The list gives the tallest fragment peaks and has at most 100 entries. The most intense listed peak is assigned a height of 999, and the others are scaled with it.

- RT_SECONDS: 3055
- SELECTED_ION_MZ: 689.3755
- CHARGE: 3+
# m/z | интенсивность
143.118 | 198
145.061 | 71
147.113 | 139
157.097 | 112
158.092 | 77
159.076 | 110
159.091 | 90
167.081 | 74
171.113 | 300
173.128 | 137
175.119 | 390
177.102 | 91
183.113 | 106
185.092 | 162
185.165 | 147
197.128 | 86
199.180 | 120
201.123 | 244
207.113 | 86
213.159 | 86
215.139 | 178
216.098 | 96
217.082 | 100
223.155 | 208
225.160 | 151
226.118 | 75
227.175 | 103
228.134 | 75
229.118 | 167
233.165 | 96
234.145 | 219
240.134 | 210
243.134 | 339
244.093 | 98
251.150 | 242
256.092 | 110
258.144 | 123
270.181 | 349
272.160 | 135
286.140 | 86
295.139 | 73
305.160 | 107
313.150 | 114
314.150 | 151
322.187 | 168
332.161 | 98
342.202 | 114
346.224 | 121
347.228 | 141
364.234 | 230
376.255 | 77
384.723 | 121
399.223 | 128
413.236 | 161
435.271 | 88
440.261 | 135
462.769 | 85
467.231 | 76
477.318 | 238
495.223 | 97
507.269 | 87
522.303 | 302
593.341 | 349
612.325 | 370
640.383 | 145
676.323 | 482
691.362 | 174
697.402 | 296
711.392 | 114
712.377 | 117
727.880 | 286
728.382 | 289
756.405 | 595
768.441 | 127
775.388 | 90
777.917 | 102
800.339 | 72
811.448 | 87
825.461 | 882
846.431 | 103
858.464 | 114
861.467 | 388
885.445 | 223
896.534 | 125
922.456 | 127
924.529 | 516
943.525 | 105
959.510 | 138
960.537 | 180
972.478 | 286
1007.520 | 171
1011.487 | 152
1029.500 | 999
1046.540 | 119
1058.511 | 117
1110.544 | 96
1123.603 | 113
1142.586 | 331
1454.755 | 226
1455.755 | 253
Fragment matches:
y1: 175.119
y2: 322.187
y3: 435.271
y4: 522.303
y5: 593.341
y6: 756.405
y7: 885.445
y8: 972.478
y9: 1029.500
y10: 1142.586
b2: 251.150
b3: 364.234
b4: 477.318
b5: 640.383
b6: 697.402
b7: 768.441
b7^2: 384.723
b8: 825.461
b8^2: 413.236
b9: 924.529
b9^2: 462.769
y1-NH3: 158.092
y2-NH3: 305.160
y9-H2O: 1011.487
y11-H2O^2: 612.325
b3-H2O: 346.224
b14-H2O: 1455.755
b14-H2O^2: 728.382
a2: 223.155
a9: 896.534
GS internal: 145.061
GV internal: 157.097
AS internal: 159.076
SI-CO internal: 173.128
SI-H2O internal: 183.113
VI-CO internal: 185.165
II-CO internal: 199.180
SI internal: 201.123
VI internal: 213.159
SE internal: 217.082
II internal: 227.175
AGV internal: 228.134
IGS-H2O internal: 240.134
IGS internal: 258.144
ASI internal: 272.160
ID: HIIIYGAGVIGSEYASIFR 0.99
PTMs: none
Theoretical neutral mass: 2065.0997 Da
Error: +2.4 ppm
Share of listed intensity explained: 56%
Bond coverage: 17 of 18
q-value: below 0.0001
From protein: Soluble pyridine nucleotide transhydrogenase (sthA, B6ENT7)
Protein's organism: Aliivibrio salmonicida
Likely co-fragmented peptide: IGVLEVPSFYVGLAEDTKK [z=3] - y1 147.113, b2 171.113, b3 270.181, y3 376.255, y6 691.362, y8 861.467, y9 960.537, y10 1123.603, y13 1454.755

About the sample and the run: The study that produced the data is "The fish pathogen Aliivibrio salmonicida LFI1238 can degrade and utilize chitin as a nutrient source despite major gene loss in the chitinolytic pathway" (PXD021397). The biological material was derived from Aliivibrio salmonicida LFI1238. Conditions of this sample: strain: LFI1238; medium: minimal medium with 1% beta-chitin as sole carbon source; time: mid-exponential phase. Proteins were digested with trypsin. For these measurements the instrument was Q Exactive and fragmentation was done by HCD.